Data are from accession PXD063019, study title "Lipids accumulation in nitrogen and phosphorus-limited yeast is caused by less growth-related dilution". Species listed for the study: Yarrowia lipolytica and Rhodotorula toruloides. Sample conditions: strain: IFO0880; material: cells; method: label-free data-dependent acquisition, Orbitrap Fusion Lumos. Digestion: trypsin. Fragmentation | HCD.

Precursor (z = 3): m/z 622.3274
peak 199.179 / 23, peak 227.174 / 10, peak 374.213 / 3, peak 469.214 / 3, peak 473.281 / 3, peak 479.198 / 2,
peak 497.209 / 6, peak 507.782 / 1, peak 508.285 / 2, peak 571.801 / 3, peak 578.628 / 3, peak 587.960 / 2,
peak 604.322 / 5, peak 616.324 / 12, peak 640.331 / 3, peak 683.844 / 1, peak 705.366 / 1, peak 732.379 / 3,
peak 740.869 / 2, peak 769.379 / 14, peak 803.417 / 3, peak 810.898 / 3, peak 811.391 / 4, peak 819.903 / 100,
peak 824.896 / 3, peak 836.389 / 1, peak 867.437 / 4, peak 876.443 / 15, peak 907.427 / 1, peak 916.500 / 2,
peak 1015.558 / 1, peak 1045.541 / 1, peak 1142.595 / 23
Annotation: 374.213 [y3], 473.281 [y4], 604.322 [y5], 732.379 [y6], 803.417 [y7], 916.500 [y8], 1045.541 [y9], 1142.595 [y10], 571.801 [y10^2], 640.331 [y11^2], 683.844 [y12^2], 740.869 [y13^2], 769.379 [y14^2], 819.903 [y15^2], 876.443 [y16^2], 227.174 [b2], 810.898 [y15-18^2], 811.391 [y15-17^2], 867.437 [y16-18^2], 705.366 [b7-18], 199.179 [a2], 616.324 [precursor-18^3]
Peptide candidates: {"LLTGNSHPELAQMVAQR": "very strong, 99%"}
Modifications: none | Elemental formula: C79H133N25O25S | Calculated monoisotopic mass: 1863.9625 Da | Backbone bonds with an ion: 14 of 16 | Precursor neutral mass: 1863.960 Da | Order taken from the database: A15-R17